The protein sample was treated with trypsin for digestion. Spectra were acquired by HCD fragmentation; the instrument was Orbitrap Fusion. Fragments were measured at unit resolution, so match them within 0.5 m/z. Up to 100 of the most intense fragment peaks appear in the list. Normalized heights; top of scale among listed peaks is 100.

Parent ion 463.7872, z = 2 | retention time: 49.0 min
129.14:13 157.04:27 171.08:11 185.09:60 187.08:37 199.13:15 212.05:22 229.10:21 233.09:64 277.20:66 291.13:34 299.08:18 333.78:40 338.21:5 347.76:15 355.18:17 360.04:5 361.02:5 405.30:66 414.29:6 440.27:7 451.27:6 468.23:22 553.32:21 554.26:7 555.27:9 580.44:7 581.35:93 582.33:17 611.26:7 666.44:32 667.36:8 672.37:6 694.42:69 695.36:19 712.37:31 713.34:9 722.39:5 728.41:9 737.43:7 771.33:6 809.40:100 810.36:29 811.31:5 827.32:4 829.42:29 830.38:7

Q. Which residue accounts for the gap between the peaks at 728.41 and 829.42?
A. A difference of 101.01 is observed; it matches threonine (T), residue mass 101.05.

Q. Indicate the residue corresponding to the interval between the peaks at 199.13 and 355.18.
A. Taking the difference yields 156.05, in agreement with arginine (R), residue mass 156.10.

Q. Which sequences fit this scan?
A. PTRLLLDV (99%)

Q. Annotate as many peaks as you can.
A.
| m/z | ion |
|---|---|
| 809.40 | b7 |
| 581.35 | b5 |
| 694.42 | b6 |
| 405.30 | b7²⁺ |
| 233.09 | y2 |
| 291.13 | b5²⁺ |
| 810.36 | b7 M+1 |
| 829.42 | y7 |
| 468.23 | b4 |
| 553.32 | a5 |
| 695.36 | b6 M+1 |
| 355.18 | b3 |
| 582.33 | b5 M+1 |
| 199.13 | b2 |
| 347.76 | b6²⁺ |
| 171.08 | a2 |
| 728.41 | y6 |
| 830.38 | y7 M+1 |
| 440.27 | a4 |
| 451.27 | b4-NH3 |
| 338.21 | b3-NH3 |

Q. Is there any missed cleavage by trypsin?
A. The missed-cleavage count is 1, with no cut after R3.

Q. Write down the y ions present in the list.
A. y2, y6 and y7.

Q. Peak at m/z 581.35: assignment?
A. The signal at m/z 581.35 is annotated b5: the first 5 residues (PTRLL), charge 1+.